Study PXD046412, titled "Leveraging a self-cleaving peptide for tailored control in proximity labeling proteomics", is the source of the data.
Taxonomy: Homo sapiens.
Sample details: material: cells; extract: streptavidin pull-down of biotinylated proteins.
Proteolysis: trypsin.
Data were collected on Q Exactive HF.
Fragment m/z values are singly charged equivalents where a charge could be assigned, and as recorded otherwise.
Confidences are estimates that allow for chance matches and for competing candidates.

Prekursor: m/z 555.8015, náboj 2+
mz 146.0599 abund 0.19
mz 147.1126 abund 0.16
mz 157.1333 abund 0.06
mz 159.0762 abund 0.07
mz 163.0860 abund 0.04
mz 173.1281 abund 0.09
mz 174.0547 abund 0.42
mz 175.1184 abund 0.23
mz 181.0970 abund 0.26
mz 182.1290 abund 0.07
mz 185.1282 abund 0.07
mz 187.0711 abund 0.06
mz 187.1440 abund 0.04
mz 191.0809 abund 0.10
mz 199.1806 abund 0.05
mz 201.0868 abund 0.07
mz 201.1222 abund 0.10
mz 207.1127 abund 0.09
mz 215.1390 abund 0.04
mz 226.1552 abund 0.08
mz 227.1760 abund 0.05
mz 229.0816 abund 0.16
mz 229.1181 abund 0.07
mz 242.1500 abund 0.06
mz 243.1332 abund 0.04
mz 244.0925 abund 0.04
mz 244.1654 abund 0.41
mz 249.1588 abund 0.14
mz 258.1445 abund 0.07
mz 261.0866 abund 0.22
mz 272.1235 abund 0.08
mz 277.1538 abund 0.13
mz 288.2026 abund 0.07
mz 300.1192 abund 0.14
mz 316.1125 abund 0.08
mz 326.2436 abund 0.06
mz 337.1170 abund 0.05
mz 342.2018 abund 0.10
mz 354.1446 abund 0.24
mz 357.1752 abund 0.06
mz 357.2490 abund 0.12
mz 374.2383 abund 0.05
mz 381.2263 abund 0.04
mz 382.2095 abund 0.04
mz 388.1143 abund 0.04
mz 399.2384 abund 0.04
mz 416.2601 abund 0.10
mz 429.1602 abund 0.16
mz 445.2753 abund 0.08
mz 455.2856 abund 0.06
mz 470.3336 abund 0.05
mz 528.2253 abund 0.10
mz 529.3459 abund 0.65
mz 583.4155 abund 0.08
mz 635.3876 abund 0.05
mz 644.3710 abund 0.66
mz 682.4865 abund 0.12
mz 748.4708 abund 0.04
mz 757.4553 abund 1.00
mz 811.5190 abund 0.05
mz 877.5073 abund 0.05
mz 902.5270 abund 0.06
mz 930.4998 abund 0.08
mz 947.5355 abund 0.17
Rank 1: YW[Trp->Kynurenin]IDIQLR, 0.90
Modifications: oxidation to kynurenine on W2
Elemental formula: C52H79N13O14
Cleavages seen: 7 of 7
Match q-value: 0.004
Source protein: Pre-mRNA-processing-splicing factor 8 (PRPF8, Q6P2Q9)
Protein's organism: Homo sapiens
Neutral mass: 1109.588 Da
Residues the ladder does not order: none
Peak assignments: y6 (757.4553) | y5 (644.3710) | y4 (529.3459) | b2 (354.1446) | y1 (175.1184) | y7 (947.5355) | y3 (416.2601) | internal-IDI (342.2018) | y7-NH3 (930.4998) | y2 (288.2026) | internal-DIQ (357.1752) | y3-NH3 (399.2384)